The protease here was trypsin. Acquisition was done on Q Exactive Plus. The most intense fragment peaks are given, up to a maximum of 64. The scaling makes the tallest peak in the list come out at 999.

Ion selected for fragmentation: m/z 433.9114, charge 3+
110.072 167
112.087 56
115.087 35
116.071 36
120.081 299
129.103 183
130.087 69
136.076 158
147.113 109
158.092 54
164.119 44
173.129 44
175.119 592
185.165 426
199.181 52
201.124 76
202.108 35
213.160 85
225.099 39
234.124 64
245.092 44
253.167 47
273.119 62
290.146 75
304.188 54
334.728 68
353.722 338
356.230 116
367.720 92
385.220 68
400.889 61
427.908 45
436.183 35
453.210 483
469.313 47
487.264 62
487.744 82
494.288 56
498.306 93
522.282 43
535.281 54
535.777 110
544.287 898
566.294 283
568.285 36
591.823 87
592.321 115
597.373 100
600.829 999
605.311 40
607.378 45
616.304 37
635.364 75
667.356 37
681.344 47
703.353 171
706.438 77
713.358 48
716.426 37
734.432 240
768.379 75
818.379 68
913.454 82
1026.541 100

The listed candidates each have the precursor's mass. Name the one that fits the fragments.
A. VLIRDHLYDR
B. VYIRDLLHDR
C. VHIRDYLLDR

Best fit: A

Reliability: very strong
Assignments: 600.829 y9^2 | 544.287 y8^2 | 175.119 y1 | 453.210 y3 | 185.165 a2 | 566.294 y4 | 734.432 b6 | 703.353 y5 | 110.072 immonium H | 136.076 immonium Y | 592.321 y9-17^2 | 535.777 y8-17^2 | 597.373 b5 | 498.306 internal-LIRD | 367.720 b6^2 | 591.823 y9-18^2 | 213.160 b2 | 487.744 y7^2 | 706.438 a6 | 290.146 y2 | 385.220 internal-IRD | 818.379 y6 | 273.119 y2-17 | 400.889 y9^3 | 112.087 immonium R-17 | 158.092 y1-17 | 535.281 y8-18^2 | 427.908 prec-18^3 | 522.282 internal-IRDH | 716.426 b6-18 | 436.183 y3-17